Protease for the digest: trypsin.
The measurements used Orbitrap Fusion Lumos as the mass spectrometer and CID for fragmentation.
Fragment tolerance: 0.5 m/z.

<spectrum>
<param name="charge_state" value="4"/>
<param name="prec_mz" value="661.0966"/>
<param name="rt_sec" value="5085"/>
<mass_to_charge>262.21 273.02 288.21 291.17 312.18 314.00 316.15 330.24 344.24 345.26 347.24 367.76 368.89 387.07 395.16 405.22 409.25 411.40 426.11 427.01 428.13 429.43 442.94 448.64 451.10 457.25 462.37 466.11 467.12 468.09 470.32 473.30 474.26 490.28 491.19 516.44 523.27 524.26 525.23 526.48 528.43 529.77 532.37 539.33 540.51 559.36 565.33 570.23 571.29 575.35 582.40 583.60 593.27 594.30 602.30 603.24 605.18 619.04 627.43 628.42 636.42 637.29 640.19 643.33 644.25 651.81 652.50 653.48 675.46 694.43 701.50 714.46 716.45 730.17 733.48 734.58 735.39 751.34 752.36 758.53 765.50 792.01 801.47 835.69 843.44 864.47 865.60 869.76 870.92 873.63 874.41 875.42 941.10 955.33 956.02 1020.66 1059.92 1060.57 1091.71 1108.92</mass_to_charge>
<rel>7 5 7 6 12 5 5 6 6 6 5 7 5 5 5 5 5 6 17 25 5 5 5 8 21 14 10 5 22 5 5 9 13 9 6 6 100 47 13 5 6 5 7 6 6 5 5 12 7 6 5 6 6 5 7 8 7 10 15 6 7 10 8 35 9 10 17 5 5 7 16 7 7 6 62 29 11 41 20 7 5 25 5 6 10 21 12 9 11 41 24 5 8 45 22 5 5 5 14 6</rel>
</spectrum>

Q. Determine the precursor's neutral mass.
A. First m/z − 1.00728, then × 4: 2640.357 Da.

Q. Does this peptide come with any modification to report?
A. No, none.

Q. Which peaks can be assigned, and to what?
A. 312.18 y2 +HR, 426.11 y3 +N, 523.27 y4 +P, 636.42 y5 +I, 733.48 y6 +P, 651.81 y11^2+, 532.37 b5, 792.01 b15^2+, 873.63 b16^2+ +Y, 955.33 b17^2+ +Y, 637.29 b17^3+, 864.47 b16-H2O^2+, 524.26 y4 13C, 734.58 y6 13C

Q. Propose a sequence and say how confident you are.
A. FVTALKEEHQVGSGVYYPIPNHR (0.99)

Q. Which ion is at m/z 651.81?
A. m/z 651.81 corresponds to y11^2+, i.e. the last 11 residues (SGVYYPIPNHR), charge 2+.

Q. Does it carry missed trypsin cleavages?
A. The sequence shows 1: after K6.

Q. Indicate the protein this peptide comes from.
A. Aminotransferase DegT (H641_03652, U1EZV5), residues 296 to 318 (other genes whose proteins hold it: 1).

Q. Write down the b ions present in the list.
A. b5, b15, b16 and b17.